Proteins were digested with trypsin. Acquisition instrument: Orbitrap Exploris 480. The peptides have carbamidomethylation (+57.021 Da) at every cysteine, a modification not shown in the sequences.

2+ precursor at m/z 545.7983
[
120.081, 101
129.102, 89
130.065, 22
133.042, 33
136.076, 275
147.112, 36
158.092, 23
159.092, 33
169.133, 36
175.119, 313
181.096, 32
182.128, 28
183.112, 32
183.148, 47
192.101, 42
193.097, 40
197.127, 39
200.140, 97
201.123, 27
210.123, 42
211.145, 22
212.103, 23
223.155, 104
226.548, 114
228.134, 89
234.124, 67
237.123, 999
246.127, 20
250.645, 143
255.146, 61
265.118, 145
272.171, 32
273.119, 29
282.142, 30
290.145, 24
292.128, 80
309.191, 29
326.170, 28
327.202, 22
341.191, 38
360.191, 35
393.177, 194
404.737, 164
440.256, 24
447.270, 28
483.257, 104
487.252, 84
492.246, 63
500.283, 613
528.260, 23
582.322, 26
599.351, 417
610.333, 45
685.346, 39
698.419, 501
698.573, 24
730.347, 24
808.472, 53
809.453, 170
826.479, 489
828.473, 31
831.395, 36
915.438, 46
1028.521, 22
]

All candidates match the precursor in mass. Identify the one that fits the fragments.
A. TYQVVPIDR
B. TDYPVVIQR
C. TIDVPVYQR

Answer: A
Matching the b and y ions to the spectrum gives 10 for A, 1 for B and 1 for C.

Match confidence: 99%
Labelled peaks: y1 +R at 175.119, y2 +D at 290.145, y4 +PI at 500.283, y4^2+ at 250.645, y5 +V at 599.351, y6 +V at 698.419, y7 +Q at 826.479, b2 +TY at 265.118, b3 +Q at 393.177, b4 +V at 492.246, y1-NH3 at 158.092, y2-NH3 at 273.119, y4-NH3 at 483.257, y5-NH3 at 582.322, y7-H2O at 808.472, y7-NH3 at 809.453, y7-H2O^2+ at 404.737, a2 at 237.123, int(VP-CO) at 169.133, int(PI-CO) at 183.148, int(VP) at 197.127, int(QV-CO) at 200.140, int(PI) at 211.145, int(QV) at 228.134, int(YQ) at 292.128, int(PID) at 326.170, int(QVV) at 327.202, immonium Y at 136.076
Further peaks fit a co-eluting peptide: HIPVYITENMVGHK [z=3] - y1 at 147.112, y3 at 341.191, b4 at 447.270, b5 at 610.333, y6 at 685.346, y8 at 915.438, y9 at 1028.521